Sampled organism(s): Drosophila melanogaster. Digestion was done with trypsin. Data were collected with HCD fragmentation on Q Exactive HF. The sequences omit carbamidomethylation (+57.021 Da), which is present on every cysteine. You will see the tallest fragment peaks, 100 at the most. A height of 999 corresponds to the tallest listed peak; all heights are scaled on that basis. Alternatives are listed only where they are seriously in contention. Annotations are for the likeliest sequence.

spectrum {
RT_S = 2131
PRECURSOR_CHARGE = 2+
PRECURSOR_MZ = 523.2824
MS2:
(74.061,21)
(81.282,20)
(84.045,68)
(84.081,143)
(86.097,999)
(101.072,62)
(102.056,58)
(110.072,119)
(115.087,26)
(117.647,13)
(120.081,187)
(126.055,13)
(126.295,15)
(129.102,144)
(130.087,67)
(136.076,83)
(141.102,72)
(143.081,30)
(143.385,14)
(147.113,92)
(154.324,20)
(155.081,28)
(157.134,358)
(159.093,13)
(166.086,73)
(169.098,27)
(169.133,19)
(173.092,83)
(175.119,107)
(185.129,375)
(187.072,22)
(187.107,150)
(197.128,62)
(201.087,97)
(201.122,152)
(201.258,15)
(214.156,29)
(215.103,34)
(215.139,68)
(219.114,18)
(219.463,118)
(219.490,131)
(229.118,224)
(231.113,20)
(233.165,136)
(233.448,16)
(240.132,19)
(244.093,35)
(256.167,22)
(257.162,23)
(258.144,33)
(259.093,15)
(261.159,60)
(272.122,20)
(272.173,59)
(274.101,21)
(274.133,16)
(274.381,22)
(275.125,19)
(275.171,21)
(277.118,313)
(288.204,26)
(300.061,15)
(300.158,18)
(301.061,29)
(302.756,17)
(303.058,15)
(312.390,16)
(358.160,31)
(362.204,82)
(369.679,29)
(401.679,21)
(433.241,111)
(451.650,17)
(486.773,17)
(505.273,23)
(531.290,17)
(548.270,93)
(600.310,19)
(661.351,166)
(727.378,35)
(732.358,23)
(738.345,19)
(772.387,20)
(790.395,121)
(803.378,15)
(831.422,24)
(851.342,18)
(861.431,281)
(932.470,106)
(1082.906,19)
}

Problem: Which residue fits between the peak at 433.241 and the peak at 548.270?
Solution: Gap of 115.029 observed, consistent with residue mass 115.027 for aspartate (D).

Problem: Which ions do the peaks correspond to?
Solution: 84.045 imm(E-H2O) | 84.081 imm(K-NH3) | 86.097 imm(L/I) | 101.072 imm(Q) | 102.056 imm(E) | 115.087 int AA-CO | 129.102 y1-H2O | 130.087 y1-NH3 | 143.081 int AA | 147.113 y1 | 157.134 a2 | 173.092 int AE-CO | 185.129 b2 | 187.072 int DA | 201.087 int AE | 201.122 int LD-CO | 229.118 int LD | 256.167 b3 | 257.162 y2-H2O | 258.144 y2-NH3 | 275.171 y2 | 300.158 int LDA | 358.160 int ELD | 362.204 y3 | 433.241 y4 | 548.270 y5 | 661.351 y6 | 772.387 y7-H2O | 790.395 y7 | 861.431 y8 | 932.470 y9

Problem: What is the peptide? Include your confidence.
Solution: LAAELDASQK
Estimated probability: 0.99